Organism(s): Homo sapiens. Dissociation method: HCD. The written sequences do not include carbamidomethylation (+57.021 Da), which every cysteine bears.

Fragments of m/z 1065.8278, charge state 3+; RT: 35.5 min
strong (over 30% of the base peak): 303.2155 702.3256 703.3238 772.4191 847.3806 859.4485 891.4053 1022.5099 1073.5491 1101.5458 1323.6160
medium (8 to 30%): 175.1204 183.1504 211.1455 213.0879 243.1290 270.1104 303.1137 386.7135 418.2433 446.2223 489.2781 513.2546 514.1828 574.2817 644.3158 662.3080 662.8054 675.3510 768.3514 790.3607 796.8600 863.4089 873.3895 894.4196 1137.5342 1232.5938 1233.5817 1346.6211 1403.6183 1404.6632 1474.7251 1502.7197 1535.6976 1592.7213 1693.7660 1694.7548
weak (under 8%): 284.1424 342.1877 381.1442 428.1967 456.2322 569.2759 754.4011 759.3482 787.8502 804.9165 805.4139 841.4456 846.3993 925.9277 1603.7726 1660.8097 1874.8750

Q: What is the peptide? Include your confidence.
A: RMSAQESTPIMNGVTGPDGEDYSPWADRK (confidence 0.99)

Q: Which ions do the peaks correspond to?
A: {"b8": 891.4053, "y6": 772.4191, "b10": 1101.5458, "y8": 1022.5099, "y15^2+": 847.3806, "y2": 303.2155, "b6": 703.3238, "b13^2+": 702.3256, "y7": 859.4485, "a10": 1073.5491, "y11": 1323.6160, "b11": 1232.5938, "a8": 863.4089, "b8-H2O": 873.3895, "y13": 1535.6976, "y9": 1137.5342, "y11^2+ isotope": 662.8054, "y14": 1592.7213, "int. PIMNG": 513.2546, "y13^2+": 768.3514, "y15": 1693.7660, "y14^2+": 796.8600, "y4": 489.2781, "y11^2+": 662.3080, "int. PI-CO": 183.1504, "b5": 574.2817, "a14": 1474.7251, "b14": 1502.7197, "b7": 790.3607, "int. GPD": 270.1104, "int. PI": 211.1455, "b12": 1346.6211, "int. MNG": 303.1137, "y5": 675.3510, "int. PD": 213.0879, "b4": 446.2223, "y3": 418.2433, "int. PDGED": 514.1828, "y6^2+": 386.7135, "y13-H2O^2+": 759.3482, "int. PW": 284.1424, "y6-H2O": 754.4011, "y14-H2O^2+": 787.8502, "int. PIM": 342.1877, "y9^2+": 569.2759, "int. PIMN": 456.2322, "b16": 1660.8097, "b15": 1603.7726, "y7-H2O": 841.4456}

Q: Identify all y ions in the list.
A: y2, y3, y4, y5, y6, y7, y8, y9, y11, y13, y14 and y15.

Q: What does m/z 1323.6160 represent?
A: m/z 1323.6160 is assigned as y11, that is, the last 11 residues (GEDYSPWADRK), charge 1+.